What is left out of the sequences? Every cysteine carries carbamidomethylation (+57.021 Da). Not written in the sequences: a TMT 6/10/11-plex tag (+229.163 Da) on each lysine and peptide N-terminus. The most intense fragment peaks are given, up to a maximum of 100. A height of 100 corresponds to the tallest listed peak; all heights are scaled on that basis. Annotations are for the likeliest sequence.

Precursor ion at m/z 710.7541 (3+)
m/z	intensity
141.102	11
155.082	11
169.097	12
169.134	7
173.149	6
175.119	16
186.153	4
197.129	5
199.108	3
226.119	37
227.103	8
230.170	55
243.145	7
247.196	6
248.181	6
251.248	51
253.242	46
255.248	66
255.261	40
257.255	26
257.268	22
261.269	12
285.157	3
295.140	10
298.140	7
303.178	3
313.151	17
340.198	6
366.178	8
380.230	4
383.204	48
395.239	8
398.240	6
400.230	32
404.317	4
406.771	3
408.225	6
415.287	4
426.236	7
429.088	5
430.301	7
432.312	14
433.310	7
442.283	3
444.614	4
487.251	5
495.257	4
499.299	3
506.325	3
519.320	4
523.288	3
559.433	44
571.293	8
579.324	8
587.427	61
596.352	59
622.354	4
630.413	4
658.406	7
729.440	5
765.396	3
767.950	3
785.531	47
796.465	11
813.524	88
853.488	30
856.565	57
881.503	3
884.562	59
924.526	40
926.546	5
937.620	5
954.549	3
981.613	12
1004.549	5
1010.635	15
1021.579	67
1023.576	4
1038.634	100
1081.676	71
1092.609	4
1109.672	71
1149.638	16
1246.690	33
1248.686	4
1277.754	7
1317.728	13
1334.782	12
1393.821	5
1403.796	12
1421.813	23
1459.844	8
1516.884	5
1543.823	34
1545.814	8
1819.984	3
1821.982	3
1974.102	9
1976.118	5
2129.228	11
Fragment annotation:
141.102  int. AP-CO
155.082  int. PG
169.097  int. AP
169.134  int. PV-CO
175.119  y(1)
197.129  int. PV
199.108  int. PE-CO
226.119  int. PQ
227.103  int. PE
230.170  intact tag
298.140  int. PEA
303.178  y(2)
313.151  int. PAGS
383.204  y(3)-NH3
400.230  y(3)
426.236  int. PAGSL
499.299  y(4)
523.288  int. PAGSLP
559.433  a(1)
579.324  y(5)-NH3
587.427  b(1)
596.352  y(5)
767.950  b(12) 2+
785.531  a(3)
796.465  y(7)
813.524  b(3)
853.488  y(8)
856.565  a(4)
884.562  b(4)
924.526  y(9)
981.613  b(5)
1004.549  y(10)-NH3
1010.635  a(6)
1021.579  y(10)
1038.634  b(6)
1081.676  a(7)
1092.609  y(11)
1109.672  b(7)
1149.638  y(12)
1246.690  y(13)
1277.754  b(9)
1317.728  y(14)
1334.782  b(10)
1393.821  a(11)
1403.796  b(11)-H2O
1421.813  b(11)
1516.884  b(12)-H2O
1543.823  y(16)
ID: KPEAPGAPAGSLPVPQR
Certainty: 99%
Could also be: -
PTMs: only the fixed ones
Calculated monoisotopic mass: 2129.2363 Da
Precursor mass error: +2.0 ppm
Backbone bonds with an ion: 15 of 16
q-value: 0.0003

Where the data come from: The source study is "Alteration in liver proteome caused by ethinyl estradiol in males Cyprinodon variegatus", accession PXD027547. Biological source: Cyprinodon variegatus. Experimental condition: run type: fraction series; material: liver; sex: male; TMT mix: 5 ethinyl estradiol 100 ng/L pools and 5 solvent control (DMSO) pools; time: 7 days exposure. Protein cleavage by trypsin. The peptides were measured on LTQ Orbitrap Elite.